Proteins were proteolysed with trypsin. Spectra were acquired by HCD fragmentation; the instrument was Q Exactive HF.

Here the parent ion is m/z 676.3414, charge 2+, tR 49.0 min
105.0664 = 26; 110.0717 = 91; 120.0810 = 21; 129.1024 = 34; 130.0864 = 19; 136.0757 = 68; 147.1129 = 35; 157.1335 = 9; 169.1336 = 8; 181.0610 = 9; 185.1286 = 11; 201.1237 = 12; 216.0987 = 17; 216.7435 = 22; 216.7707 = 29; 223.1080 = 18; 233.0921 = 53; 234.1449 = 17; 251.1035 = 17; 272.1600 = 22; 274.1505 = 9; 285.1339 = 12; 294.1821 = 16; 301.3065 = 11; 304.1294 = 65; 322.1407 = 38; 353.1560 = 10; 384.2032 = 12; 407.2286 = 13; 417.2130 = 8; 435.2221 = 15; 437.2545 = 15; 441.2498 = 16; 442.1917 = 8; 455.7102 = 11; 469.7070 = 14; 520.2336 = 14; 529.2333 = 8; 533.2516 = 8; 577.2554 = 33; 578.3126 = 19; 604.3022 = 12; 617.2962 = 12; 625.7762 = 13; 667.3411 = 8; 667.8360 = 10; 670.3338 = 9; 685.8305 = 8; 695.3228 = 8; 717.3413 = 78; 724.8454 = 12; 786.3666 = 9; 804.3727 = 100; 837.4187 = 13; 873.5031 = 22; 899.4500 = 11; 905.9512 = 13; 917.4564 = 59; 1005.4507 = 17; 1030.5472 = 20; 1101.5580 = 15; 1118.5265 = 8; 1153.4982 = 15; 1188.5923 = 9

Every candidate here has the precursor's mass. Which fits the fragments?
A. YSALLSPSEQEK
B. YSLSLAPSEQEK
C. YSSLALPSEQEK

It is A, YSALLSPSEQEK.

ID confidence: 99%
Ion assignments: [(804.37, "y7"), (717.34, "y6"), (136.08, "immonium Y"), (304.13, "b3-18"), (917.46, "y8"), (233.09, "b2-18"), (322.14, "b3"), (147.11, "y1"), (129.10, "y1-18"), (272.16, "internal-SAL"), (1030.55, "y9"), (130.09, "y1-17"), (223.11, "a2"), (251.10, "b2"), (1101.56, "y10"), (435.22, "b4"), (407.23, "a4"), (201.12, "internal-LS"), (185.13, "internal-AL"), (899.45, "y8-18"), (667.84, "precursor-17^2+"), (157.13, "internal-AL-28"), (1188.59, "y11"), (786.37, "y7-18"), (667.34, "precursor-18^2+"), (417.21, "b4-18"), (442.19, "internal-PSEQ"), (533.25, "y4")]